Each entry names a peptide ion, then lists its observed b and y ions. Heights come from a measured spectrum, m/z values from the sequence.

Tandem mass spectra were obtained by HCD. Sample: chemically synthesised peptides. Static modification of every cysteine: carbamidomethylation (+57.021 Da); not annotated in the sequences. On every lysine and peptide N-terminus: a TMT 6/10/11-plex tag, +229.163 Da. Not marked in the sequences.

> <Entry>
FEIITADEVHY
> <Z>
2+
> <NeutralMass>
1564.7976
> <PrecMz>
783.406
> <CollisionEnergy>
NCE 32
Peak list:
182.081[1] <y1>
319.140[66] <y2>
418.208[9] <y3>
547.251[4] <y4>
619.365[18] <b3>
662.278[2] <y5>
692.869[24] <b10^2>
732.449[27] <b4>
733.315[2] <y6>
833.497[17] <b5>
834.363[2] <y7>
904.534[14] <b6>
947.447[2] <y8>
1019.561[51] <b7>
1148.604[100] <b8>
1247.672[82] <b9>

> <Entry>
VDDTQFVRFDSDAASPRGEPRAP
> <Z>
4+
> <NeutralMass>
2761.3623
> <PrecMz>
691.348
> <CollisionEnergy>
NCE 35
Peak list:
116.071[16] <y1>
187.108[8] <y2>
329.239[6] <b1>
343.209[7] <y3>
440.262[90] <y4>
444.266[13] <b2>
554.797[100] <y11^2>
559.292[48] <b3>
595.822[12] <b8^2>
626.326[14] <y6>
655.826[39] <y13^2>
660.340[6] <b4>
713.339[15] <y14^2>
726.870[26] <b10^2>
735.366[53] <y20^3>
773.709[18] <y21^3>
775.043[81] <b19^3>
786.874[15] <y15^2>
788.399[20] <b5>
807.394[6] <b20^3>
827.899[94] <b12^2>
863.418[35] <b13^2>
898.936[21] <b14^2>
935.467[9] <b6>
942.452[10] <b15^2>

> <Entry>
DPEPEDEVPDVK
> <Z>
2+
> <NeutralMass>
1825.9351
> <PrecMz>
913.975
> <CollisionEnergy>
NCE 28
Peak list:
345.197[100] <b1>
376.276[22] <y1>
442.250[2] <b2>
475.344[79] <y2>
571.292[44] <b3>
590.371[2] <y3>
628.832[8] <y9^2>
687.424[64] <y4>
741.880[11] <y11^2>
786.492[10] <y5>
797.388[6] <b5>
912.415[29] <b6>
915.535[25] <y6>
1030.562[5] <y7>
1041.457[11] <b7>
1140.526[18] <b8>
1256.657[15] <y9>
1352.605[14] <b10>
1451.674[2] <b11>
1482.753[10] <y11>

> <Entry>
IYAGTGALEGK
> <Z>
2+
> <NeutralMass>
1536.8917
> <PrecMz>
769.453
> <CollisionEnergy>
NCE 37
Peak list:
343.254[100] <b1>
376.276[22] <y1>
433.297[80] <y2>
506.318[64] <b2>
562.340[40] <y3>
577.355[38] <b3>
634.376[21] <b4>
675.424[26] <y4>
735.424[15] <b5>
746.461[14] <y5>
792.445[22] <b6>
803.482[31] <y6>
863.482[33] <b7>
904.530[13] <y7>
961.552[38] <y8>
976.567[15] <b8>
1032.589[30] <y9>
1105.609[18] <b9>
1162.631[4] <b10>
1195.652[43] <y10>